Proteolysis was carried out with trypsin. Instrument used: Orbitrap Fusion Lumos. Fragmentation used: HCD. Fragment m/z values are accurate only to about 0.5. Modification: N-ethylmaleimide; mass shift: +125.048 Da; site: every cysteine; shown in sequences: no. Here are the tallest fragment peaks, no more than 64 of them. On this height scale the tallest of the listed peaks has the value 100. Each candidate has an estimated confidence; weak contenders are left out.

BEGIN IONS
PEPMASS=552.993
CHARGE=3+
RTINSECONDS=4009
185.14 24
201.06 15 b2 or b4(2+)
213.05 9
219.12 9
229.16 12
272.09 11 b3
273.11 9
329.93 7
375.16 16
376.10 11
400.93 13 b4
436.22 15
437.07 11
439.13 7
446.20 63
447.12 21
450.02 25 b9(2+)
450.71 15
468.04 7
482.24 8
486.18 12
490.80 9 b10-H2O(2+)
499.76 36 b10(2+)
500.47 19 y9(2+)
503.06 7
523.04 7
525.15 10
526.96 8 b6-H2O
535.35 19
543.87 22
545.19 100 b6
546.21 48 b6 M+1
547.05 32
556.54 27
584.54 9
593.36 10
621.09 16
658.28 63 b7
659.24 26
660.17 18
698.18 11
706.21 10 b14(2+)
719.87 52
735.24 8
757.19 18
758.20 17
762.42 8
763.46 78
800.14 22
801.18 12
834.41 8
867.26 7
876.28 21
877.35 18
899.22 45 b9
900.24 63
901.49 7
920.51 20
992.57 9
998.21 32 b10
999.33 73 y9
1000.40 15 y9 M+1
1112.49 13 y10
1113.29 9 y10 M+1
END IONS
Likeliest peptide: EAAESGIIKVKTIAAR
Confidence: 95%
Elemental formula: C72H129N21O23 | Cleavages seen: 7 of 15 | Neutral mass: 1655.957 Da